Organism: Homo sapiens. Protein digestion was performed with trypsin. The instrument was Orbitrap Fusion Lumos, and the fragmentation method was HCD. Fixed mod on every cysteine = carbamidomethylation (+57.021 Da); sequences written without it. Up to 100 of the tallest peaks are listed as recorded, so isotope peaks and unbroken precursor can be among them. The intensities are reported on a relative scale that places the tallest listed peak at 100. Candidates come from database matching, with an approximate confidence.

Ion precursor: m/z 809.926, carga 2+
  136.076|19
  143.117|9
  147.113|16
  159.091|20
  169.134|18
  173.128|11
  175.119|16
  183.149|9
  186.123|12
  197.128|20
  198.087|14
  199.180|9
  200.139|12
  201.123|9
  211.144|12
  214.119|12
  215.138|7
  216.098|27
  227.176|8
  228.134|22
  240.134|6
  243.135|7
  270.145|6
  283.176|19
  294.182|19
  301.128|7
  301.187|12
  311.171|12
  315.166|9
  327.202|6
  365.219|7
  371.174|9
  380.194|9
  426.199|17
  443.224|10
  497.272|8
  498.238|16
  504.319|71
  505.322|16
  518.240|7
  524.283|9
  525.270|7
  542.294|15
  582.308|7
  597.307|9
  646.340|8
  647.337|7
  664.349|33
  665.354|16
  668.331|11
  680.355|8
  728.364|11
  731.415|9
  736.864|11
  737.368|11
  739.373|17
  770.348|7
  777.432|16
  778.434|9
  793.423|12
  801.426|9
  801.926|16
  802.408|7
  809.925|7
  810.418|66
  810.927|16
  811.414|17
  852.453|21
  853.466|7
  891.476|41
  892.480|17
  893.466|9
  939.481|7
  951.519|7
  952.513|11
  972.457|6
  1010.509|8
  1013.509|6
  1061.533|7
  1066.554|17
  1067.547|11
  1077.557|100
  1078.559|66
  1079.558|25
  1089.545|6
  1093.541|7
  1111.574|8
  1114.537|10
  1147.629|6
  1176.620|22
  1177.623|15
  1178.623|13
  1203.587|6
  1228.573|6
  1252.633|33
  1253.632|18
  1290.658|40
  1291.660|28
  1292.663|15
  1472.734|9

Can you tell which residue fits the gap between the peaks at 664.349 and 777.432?
Peak-to-peak difference 113.083; matches leucine or isoleucine (L/I), residue mass 113.084.

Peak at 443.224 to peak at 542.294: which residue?
The interval measures 99.070 and matches valine (V), residue mass 99.068.

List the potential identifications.
AGSINVWNICPLFK
Match probability: 0.99

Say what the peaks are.
147.113 y1+ +K
294.182 y2+ +F
504.319 y4+ +PL
664.349 y5+ +C
777.432 y6+ +I
891.476 y7+ +N
1077.557 y8+ +W
1176.620 y9+ +V
1290.658 y10+ +N
216.098 b3+ +AGS
443.224 b5+ +IN
542.294 b6+ +V
1472.734 b13+
198.087 b3-H2O+
311.171 b4-H2O+
426.199 b5-NH3+
524.283 b6-H2O+
525.270 b6-NH3+
809.925 p++
173.128 int SI-CO
183.149 int PL-CO
186.123 int NV-CO
200.139 int IN-CO
201.123 int SI
211.144 int PL
214.119 int NV
228.134 int IN
301.128 int WN
315.166 int SIN
327.202 int INV
371.174 int ICP
518.240 int CPLF
159.091 immonium W
505.322 y4+ iso1
665.354 y5+ iso1
778.434 y6+ iso1
892.480 y7+ iso1
1078.559 y8+ iso1
1079.558 y8+ iso2
1177.623 y9+ iso1
1178.623 y9+ iso2
1291.660 y10+ iso1
1292.663 y10+ iso2

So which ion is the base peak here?
The m/z 1077.557 peak is y8+, meaning the last 8 residues (WNICPLFK), charge 1+.

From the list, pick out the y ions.
y1, y2, y4, y5, y6, y7, y8, y9 and y10.